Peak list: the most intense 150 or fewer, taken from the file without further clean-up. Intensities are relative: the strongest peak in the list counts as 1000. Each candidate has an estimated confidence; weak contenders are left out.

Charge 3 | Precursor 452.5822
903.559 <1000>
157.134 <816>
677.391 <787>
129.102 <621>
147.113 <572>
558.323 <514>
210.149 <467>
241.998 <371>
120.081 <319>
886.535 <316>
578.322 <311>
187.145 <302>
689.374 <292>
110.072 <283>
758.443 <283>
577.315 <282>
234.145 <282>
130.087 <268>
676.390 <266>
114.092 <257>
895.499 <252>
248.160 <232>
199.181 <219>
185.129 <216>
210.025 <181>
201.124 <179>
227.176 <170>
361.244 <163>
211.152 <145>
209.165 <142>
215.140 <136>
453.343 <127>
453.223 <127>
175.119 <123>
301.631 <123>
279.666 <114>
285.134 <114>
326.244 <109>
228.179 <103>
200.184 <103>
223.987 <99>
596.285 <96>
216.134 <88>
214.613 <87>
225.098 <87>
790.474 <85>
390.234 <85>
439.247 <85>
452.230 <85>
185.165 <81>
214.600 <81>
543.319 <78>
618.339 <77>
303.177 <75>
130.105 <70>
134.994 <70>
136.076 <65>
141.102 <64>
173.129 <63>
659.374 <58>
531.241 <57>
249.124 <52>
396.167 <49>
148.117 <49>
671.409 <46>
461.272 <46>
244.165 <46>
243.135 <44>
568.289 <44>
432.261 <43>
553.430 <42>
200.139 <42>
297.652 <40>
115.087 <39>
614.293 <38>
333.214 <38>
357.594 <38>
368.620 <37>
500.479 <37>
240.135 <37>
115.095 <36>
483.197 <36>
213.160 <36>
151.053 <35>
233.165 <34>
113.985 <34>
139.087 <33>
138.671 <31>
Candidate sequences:
1. ALEFHSLPAGVSK (confidence 99%)
Modified residues: none
Calculated mass: 1354.7245 Da
Intensity explained: 35%
Bond coverage: 10 of 12
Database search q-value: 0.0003
Residues whose order the peaks leave open: A1-L2, E3-F4
Marked peaks: y1+ (147.11); y2+ (234.15); y3+ (333.21); y4+ (390.23); y5+ (461.27); y6+ (558.32); y6++ (279.67); y7+ (671.41); y8+ (758.44); y9+ (895.50); b2+ (185.13); y1-H2O+ (129.10); y1-NH3+ (130.09); y2-H2O+ (216.13); y9-H2O++ (439.25); a2+ (157.13); H immonium (110.07); F immonium (120.08); y1-H2O+ isotope (130.11); y1+ isotope (148.12)

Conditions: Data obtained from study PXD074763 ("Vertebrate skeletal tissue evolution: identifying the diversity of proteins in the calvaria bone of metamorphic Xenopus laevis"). This sample is of Xenopus laevis origin. Recorded for this sample: material: calvaria bone (frontoparietal); time: stage NF60 (metamorphic tadpole). The proteins underwent trypsin digestion. These spectra were measured on Q Exactive HF-X. Fragment peaks have been charge-reduced to 1+ wherever their charge could be determined.